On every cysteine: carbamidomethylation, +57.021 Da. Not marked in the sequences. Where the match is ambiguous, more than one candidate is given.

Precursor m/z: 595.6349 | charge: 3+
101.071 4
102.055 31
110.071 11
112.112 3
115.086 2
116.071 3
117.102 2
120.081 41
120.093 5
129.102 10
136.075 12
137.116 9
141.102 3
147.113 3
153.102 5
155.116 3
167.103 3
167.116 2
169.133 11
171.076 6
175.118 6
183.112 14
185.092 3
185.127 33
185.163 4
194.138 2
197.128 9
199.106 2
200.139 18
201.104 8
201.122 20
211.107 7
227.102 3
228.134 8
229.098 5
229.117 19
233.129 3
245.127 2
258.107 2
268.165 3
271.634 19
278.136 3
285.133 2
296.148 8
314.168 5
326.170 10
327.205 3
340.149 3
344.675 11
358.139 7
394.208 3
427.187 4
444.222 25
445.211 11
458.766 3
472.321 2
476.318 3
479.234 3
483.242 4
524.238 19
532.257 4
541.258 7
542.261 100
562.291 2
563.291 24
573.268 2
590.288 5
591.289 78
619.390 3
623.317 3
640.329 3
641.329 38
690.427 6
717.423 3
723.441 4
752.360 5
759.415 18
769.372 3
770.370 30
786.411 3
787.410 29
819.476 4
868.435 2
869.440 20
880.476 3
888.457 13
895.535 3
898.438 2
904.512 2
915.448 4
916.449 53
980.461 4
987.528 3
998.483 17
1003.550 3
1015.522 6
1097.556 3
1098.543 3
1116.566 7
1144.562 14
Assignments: 102.06 imm E, 120.08 imm F, 136.08 imm Y, 167.12 y1-H2O, 169.13 PV-CO internal, 185.13 y1, 197.13 PV internal, 201.10 PM-CO internal, 201.12 VE-CO internal, 211.11 VE-H2O internal, 229.10 PM internal, 229.12 VE internal, 245.13 FP internal, 271.63 y4(2+), 296.15 b4(2+), 314.17 y2, 326.17 PVE internal, 344.68 b5(2+), 358.14 PME internal, 394.21 b6(2+), 444.22 b3, 445.21 y3, 542.26 y4, 563.29 a4, 591.29 b4, 623.32 y5-H2O, 641.33 y5, 752.36 y6-H2O, 759.42 a6, 770.37 y6, 787.41 b6, 869.44 y7, 888.46 a7, 898.44 b7-H2O, 916.45 b7, 987.53 a8, 998.48 y8, 1015.52 b8, 1097.56 y9, 1116.57 a9, 1144.56 b9
Sequences that fit:
#1 R[Label:13C(6)15N(4)]YNFPVEVEVPMER[Label:13C(6)15N(4)] (almost certain, 99%)
Mods: a heavy SILAC label on R1 and a heavy SILAC label on R14; Elemental formula: C67[13C]12H121N13[15N]8O23S; Monoisotopic mass: 1783.8830 Da; Share of listed intensity explained: 74%; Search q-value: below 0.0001; Protein match: DNA-dependent protein kinase catalytic subunit (PRKDC, P78527); Precursor neutral mass: 1783.883 Da

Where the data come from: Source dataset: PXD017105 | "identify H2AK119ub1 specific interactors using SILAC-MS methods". Source organism: Homo sapiens. Experimental condition: strain: HEK293T; material: nuclear extract pull-down; extract: mononucleosome pull-down, in-gel digest; bait: H2AK119ub1 mononucleosome and unmodified H2A mononucleosome mixed. The digest was prepared with trypsin. Data were collected with HCD fragmentation on Q Exactive.